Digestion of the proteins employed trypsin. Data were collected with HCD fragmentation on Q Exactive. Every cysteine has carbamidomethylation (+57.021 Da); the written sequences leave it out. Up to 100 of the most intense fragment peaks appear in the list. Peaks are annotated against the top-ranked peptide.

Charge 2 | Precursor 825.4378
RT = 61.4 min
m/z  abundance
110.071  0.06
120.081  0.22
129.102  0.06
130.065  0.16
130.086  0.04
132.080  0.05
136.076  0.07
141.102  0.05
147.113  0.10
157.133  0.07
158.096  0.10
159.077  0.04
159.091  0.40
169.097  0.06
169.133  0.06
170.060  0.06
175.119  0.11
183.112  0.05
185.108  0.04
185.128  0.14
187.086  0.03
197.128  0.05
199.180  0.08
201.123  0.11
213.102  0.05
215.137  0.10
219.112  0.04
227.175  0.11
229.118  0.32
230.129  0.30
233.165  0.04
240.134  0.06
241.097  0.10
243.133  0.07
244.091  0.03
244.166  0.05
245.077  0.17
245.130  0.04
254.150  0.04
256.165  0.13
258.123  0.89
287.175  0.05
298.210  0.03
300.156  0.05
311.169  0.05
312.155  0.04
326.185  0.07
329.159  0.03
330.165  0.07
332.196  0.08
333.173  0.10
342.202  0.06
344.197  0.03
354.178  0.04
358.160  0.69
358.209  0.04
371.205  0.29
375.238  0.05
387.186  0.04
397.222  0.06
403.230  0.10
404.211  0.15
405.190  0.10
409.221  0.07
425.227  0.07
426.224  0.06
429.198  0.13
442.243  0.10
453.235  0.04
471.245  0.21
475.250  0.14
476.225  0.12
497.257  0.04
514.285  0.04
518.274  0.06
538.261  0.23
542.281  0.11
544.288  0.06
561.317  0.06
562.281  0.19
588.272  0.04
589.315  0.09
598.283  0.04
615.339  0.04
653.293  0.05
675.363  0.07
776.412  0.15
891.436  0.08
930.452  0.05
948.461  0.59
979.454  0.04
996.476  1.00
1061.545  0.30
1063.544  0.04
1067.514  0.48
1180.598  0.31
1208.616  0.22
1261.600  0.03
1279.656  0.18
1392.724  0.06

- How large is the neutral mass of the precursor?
  1648.861 Da, calculated as (m/z − 1.00728) × 2.

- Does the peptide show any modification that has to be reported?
  No, nothing to report.

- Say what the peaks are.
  [(147.113, "y1 +K"), (333.173, "y3 +GE"), (404.211, "y4 +A"), (475.250, "y5 +A"), (562.281, "y6 +S"), (675.363, "y7 +L"), (776.412, "y8 +T"), (891.436, "y9 +D"), (948.461, "y10 +G"), (1061.545, "y11 +I"), (1208.616, "y12 +F"), (1279.656, "y13 +A"), (1392.724, "y14 +L"), (258.123, "b2 +WA"), (371.205, "b3 +L"), (442.243, "b4 +A"), (589.315, "b5 +F"), (129.102, "y1-H2O"), (130.086, "y1-NH3"), (387.186, "y4-NH3"), (930.452, "y10-H2O"), (230.129, "a2"), (561.317, "a5"), (256.165, "internal ALA"), (312.155, "internal DTL-H2O"), (330.165, "internal DTL"), (332.196, "internal LAF"), (403.230, "internal ALAF"), (120.081, "immonium F"), (159.091, "immonium W")]

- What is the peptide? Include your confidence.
  WALAFIGDTLSAAGEK
Estimated confidence: 0.90

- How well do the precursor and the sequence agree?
  Expected m/z 825.4303; deviation +9.1 ppm.

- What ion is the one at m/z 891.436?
  At m/z 891.436: y9, corresponding to the last 9 residues (DTLSAAGEK), charge 1+.

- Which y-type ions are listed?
  y1, y3, y4, y5, y6, y7, y8, y9, y10, y11, y12, y13 and y14.